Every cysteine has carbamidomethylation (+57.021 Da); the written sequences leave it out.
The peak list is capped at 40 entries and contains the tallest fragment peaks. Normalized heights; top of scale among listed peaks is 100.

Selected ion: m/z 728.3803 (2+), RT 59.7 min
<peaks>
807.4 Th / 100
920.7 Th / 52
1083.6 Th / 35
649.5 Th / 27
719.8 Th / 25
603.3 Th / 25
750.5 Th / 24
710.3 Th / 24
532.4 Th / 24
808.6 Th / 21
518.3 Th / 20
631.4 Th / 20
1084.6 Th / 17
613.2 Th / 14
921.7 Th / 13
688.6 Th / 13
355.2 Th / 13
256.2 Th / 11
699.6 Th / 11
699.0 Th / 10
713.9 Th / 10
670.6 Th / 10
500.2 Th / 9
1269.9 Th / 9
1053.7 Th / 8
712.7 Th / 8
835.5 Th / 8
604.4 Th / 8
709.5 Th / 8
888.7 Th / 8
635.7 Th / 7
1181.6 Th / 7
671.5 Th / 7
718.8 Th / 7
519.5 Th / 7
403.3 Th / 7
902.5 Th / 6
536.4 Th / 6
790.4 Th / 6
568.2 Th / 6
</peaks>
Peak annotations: y(4) at 403.3, y(5) at 532.4, y(6) at 603.3, y(7) at 750.5, y(8) at 807.4, y(9) at 920.7, y(10) at 1083.6, y(12) at 1269.9, y(12)++ at 635.7, b(5) at 536.4, b(6) at 649.5, b(10) at 1053.7, b(11) at 1181.6, y(8)-NH3 at 790.4, y(9)-H2O at 902.5, b(3)-H2O at 256.2, b(4)-H2O at 355.2, b(5)-H2O at 518.3, b(6)-H2O at 631.4, b(7)-H2O at 688.6, b(8)-H2O at 835.5, precursor-H2O++ at 719.8, y(6) 13C at 604.4, y(8) 13C at 808.6, y(9) 13C at 921.7, y(10) 13C at 1084.6
Sequence: SVSVYIGFAEQGAK
Confidence in the match: 99%
Could also be: none found
Modified residues: none
Share of listed intensity explained: 79%
Bond coverage: 9 of 13
Stretches of unproven order: S1-V2, S3-V4, G12-K14

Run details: Enzyme used for proteolysis: trypsin. The peptides were measured on LTQ Orbitrap Elite. Fragments were measured at unit resolution, so match them within 0.5 m/z.